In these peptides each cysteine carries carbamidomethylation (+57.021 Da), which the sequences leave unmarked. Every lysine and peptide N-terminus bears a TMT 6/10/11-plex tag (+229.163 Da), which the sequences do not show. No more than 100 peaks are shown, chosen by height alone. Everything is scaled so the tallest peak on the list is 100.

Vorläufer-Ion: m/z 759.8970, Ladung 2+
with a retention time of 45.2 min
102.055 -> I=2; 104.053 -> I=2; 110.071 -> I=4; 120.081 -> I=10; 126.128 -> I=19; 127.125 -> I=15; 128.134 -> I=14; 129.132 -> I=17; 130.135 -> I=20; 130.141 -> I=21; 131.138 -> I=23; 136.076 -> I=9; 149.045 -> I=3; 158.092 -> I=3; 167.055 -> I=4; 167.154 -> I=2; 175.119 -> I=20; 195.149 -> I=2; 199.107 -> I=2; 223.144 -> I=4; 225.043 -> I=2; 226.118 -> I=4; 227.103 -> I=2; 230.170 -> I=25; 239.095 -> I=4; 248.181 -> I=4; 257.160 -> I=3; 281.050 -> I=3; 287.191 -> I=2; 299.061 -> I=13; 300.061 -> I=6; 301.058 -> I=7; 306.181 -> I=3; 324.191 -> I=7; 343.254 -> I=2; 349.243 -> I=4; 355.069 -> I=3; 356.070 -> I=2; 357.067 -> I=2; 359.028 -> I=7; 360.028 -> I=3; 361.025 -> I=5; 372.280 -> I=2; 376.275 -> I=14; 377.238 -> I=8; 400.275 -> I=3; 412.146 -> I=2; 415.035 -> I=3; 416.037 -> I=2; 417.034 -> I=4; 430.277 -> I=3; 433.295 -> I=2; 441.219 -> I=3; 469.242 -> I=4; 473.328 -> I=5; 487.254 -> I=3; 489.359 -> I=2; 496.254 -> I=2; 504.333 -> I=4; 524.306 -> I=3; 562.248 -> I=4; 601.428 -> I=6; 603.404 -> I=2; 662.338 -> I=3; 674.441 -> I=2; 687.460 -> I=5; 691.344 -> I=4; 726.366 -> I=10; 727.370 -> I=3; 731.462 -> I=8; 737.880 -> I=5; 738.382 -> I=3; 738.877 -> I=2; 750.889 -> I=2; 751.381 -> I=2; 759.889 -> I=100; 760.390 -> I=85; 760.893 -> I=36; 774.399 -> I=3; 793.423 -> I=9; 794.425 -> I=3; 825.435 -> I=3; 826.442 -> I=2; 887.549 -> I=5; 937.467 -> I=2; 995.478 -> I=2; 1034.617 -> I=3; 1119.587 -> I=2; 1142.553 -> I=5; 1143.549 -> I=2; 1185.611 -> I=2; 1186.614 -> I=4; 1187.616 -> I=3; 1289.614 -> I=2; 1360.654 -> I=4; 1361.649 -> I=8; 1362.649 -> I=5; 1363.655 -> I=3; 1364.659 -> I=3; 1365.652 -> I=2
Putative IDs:
* FFSDVTTSMVR, confident, 99%
Mods: only the fixed ones
Precursor error: +2.9 ppm
Explained intensity: 64%
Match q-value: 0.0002
Order not fixed by the main ion series: S3-D4, T6-V10
Peak assignments: 175.119 y(1), 793.423 y(7), 995.478 y(9), 1142.553 y(10), 377.238 b(1), 524.306 b(2), 726.366 b(4), 825.435 b(5), 158.092 y(1)-17, 257.160 y(2)-17, 349.243 a(1), 750.889 parent-18^2, 751.381 parent-17^2, 759.889 parent^2, 104.053 imm. M, 120.081 imm. F, 230.170 tag ion, 126.128 reporter ion, 127.125 reporter ion, 128.134 reporter ion, 129.132 reporter ion, 130.135 reporter ion, 130.141 reporter ion, 131.138 reporter ion, 727.370 b(4) M+1, 760.390 parent^2 M+1, 760.893 parent^2 M+2, 794.425 y(7) M+1, 826.442 b(5) M+1, 1143.549 y(10) M+1

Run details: Source species: Oceanidesulfovibrio marinus. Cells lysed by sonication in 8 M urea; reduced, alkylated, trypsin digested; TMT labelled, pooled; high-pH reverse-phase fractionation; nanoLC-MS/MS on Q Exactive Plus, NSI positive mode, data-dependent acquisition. The sample: run type: fraction series; strain: CS1; material: cells. The peptides result from digestion with trypsin. MS2 spectra: HCD, acquired on Q Exactive Plus.